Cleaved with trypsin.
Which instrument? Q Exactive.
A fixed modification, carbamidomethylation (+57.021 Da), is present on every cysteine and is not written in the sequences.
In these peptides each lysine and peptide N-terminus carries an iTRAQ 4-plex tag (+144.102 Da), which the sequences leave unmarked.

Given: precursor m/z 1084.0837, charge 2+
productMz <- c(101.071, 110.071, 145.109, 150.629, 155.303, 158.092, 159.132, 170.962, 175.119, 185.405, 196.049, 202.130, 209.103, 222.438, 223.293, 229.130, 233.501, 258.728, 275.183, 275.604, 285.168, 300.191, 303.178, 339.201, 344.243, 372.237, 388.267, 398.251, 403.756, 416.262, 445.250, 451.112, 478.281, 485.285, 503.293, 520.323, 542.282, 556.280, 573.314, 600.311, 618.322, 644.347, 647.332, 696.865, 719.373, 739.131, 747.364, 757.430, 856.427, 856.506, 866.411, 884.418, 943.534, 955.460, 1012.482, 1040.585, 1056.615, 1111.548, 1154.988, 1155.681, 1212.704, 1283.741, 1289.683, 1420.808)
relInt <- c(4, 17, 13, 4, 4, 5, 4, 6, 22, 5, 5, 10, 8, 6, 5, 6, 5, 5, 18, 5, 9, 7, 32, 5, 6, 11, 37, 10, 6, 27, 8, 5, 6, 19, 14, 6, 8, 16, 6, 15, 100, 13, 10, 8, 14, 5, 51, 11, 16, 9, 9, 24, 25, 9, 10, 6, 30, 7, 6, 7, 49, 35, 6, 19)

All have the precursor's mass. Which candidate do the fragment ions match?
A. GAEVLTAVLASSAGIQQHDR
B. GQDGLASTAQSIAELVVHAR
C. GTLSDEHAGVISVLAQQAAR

(C)

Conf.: 99%
Fragment assignments:
* 175.119 = y1
* 445.250 = y4
* 573.314 = y5
* 644.347 = y6
* 757.430 = y7
* 856.506 = y8
* 943.534 = y9
* 1056.615 = y10
* 1155.681 = y11
* 1212.704 = y12
* 1283.741 = y13
* 1420.808 = y14
* 202.130 = b1
* 303.178 = b2
* 416.262 = b3
* 503.293 = b4
* 618.322 = b5
* 747.364 = b6
* 884.418 = b7
* 955.460 = b8
* 1012.482 = b9
* 1111.548 = b10
* 556.280 = b10^2
* 158.092 = y1-NH3
* 229.130 = y2-NH3
* 285.168 = b2-H2O
* 398.251 = b3-H2O
* 485.285 = b4-H2O
* 600.311 = b5-H2O
* 866.411 = b7-H2O
* 647.332 = b12-H2O^2
* 696.865 = b13-H2O^2
* 275.183 = a2
* 388.267 = a3
* 719.373 = a6
* 856.427 = a7
* 209.103 = internal HA
* 300.191 = internal VIS
* 101.071 = immonium Q
* 110.071 = immonium H
* 145.109 = cleaved tag